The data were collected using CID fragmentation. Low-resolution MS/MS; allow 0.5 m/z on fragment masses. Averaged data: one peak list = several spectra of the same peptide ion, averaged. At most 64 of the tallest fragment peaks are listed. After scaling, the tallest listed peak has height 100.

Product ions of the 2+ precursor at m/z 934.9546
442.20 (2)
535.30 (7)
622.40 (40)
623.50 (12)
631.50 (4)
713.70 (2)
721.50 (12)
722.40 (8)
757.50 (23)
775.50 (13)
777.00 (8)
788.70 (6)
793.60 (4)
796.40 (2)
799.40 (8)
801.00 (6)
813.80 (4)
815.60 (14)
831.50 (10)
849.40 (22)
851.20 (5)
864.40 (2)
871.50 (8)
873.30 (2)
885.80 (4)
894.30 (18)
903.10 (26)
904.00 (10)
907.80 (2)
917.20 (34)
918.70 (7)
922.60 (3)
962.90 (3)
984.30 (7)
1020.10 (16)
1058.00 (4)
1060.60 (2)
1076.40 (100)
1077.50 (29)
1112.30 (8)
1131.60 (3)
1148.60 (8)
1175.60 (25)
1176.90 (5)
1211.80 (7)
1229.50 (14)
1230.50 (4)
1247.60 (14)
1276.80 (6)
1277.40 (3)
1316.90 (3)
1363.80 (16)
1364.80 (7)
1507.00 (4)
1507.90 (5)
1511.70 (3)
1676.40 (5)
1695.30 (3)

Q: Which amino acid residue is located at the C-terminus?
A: Arginine, R.

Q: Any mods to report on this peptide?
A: Yes, this peptide carries oxidation on M5.

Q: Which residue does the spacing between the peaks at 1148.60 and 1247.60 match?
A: The difference is 99.00, which corresponds to valine (V), residue mass 99.07.

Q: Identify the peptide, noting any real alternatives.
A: LGTSM[Oxidation]STVGGLQVSGDTSR
Confidence in the match: confident, 99%

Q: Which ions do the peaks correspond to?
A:
535.30 y5
622.40 y6 +S
721.50 y7 +V
849.40 y8 +Q
1076.40 y11 +GGL
1175.60 y12 +V
1276.80 y13 +T
1363.80 y14 +S
799.40 y16^2 +SM[Oxidation]
793.60 b8
1148.60 b12
1247.60 b13 +V
831.50 y8-18
775.50 b8-18
1131.60 b12-17
1229.50 b13-18
623.50 y6 iso1
1077.50 y11 iso1
1364.80 y14 iso1